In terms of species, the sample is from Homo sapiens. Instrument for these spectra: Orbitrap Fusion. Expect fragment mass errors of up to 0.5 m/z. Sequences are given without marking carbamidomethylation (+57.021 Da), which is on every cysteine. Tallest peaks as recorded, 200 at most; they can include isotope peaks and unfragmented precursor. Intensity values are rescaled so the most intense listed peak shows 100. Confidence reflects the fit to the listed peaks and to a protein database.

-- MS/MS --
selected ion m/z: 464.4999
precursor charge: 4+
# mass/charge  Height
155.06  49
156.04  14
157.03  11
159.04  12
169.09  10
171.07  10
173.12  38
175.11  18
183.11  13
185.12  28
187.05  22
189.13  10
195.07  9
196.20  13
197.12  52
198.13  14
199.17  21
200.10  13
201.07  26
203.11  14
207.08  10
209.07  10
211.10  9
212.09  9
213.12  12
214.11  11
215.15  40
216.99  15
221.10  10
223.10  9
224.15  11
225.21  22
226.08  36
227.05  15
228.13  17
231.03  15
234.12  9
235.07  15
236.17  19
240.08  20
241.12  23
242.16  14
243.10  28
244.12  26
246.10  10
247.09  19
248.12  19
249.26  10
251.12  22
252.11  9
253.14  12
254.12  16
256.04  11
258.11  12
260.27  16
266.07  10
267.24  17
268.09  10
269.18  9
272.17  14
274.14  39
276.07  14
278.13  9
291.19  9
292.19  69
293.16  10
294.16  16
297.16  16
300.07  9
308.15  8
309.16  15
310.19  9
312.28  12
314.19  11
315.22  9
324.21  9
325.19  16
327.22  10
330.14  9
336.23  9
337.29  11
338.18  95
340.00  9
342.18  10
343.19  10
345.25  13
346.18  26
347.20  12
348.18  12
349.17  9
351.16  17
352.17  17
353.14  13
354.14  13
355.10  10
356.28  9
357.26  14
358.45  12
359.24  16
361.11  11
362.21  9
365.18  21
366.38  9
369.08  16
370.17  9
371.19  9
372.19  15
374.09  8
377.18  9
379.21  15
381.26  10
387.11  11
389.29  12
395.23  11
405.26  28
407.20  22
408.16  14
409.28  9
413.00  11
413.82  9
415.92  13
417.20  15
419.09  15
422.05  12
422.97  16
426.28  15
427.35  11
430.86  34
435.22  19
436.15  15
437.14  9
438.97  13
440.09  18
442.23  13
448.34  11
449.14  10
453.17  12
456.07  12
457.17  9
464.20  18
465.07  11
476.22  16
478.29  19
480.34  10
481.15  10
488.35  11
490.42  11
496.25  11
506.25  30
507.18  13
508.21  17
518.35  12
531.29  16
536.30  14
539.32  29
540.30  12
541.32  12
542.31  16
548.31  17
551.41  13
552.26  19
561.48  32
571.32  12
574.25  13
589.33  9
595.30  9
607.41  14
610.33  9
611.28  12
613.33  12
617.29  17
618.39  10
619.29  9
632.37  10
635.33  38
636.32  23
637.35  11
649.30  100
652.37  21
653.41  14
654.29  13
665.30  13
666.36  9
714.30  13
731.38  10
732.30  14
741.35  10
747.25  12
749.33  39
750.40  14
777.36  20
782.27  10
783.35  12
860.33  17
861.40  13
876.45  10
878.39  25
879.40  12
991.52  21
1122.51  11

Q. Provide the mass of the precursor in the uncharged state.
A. Mass (neutral) 1853.970 Da, computed as (m/z − 1.00728) × 4.

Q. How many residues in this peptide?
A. 15 residues long.

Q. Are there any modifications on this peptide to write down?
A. Yes. Present: a heavy SILAC label on K2 and a heavy SILAC label on K15.

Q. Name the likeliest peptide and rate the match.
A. VK(+8)ELEEQLENETLHK(+8)
P(correct): 99%
Lower-ranked matches: none

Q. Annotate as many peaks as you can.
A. y2 (292.19), y1 (155.06), y6 (749.33), y2-H2O (274.14), y5 (635.33), y7-H2O++ (430.86), y4 (506.25), y3 (405.26), y7 or y14++ (878.39), b3 (365.18), y8 (991.52), b4 (478.29), b2 (236.17), y6 M+1 (750.40), y4 M+1 (507.18), y8++ (496.25)

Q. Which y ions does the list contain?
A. y1, y2, y3, y4, y5, y6 and y8.

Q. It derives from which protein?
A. Shootin-1 (SHTN1, A0MZ66), residues 287 to 301.

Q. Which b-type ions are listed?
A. b2, b3 and b4.